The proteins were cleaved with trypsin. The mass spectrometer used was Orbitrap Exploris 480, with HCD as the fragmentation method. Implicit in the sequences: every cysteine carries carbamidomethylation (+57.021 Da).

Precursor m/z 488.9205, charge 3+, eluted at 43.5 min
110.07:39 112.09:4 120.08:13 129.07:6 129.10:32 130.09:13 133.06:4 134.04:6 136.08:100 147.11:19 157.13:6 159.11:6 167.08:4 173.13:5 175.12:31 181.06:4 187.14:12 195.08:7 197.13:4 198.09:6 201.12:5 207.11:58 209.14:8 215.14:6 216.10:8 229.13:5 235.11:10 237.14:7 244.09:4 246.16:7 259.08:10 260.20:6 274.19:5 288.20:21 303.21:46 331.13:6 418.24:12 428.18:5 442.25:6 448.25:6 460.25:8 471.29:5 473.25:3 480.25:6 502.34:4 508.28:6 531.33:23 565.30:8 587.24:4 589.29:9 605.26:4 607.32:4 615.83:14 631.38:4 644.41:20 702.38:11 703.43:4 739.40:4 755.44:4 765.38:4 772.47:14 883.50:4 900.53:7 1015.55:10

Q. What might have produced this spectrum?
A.
- AYTNDQQILDKR (confidence 99%)

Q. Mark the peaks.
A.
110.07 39 unassigned
112.09 4 Imm-R-NH3
120.08 13 unassigned
129.07 6 unassigned
129.10 32 unassigned
130.09 13 unassigned
133.06 4 unassigned
134.04 6 unassigned
136.08 100 Imm-Y
147.11 19 unassigned
157.13 6 unassigned
159.11 6 unassigned
167.08 4 unassigned
173.13 5 unassigned
175.12 31 y1
181.06 4 unassigned
187.14 12 unassigned
195.08 7 unassigned
197.13 4 unassigned
198.09 6 internal-TN-H2O
201.12 5 unassigned
207.11 58 a2
209.14 8 unassigned
215.14 6 unassigned
216.10 8 internal-TN
229.13 5 unassigned
235.11 10 b2
237.14 7 unassigned
244.09 4 internal-DQ
246.16 7 unassigned
259.08 10 unassigned
260.20 6 unassigned
274.19 5 unassigned
288.20 21 unassigned
303.21 46 y2
331.13 6 internal-TND
418.24 12 y3
428.18 5 unassigned
442.25 6 y7-NH3(2+)
448.25 6 unassigned
460.25 8 unassigned
471.29 5 unassigned
473.25 3 unassigned
480.25 6 unassigned
502.34 4 unassigned
508.28 6 y8(2+)
531.33 23 y4
565.30 8 y9(2+)
587.24 4 unassigned
589.29 9 unassigned
605.26 4 unassigned
607.32 4 y10-NH3(2+)
615.83 14 y10(2+)
631.38 4 unassigned
644.41 20 y5
702.38 11 unassigned
703.43 4 unassigned
739.40 4 unassigned
755.44 4 y6-NH3
765.38 4 unassigned
772.47 14 y6
883.50 4 y7-NH3
900.53 7 y7
1015.55 10 y8

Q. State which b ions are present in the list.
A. b2.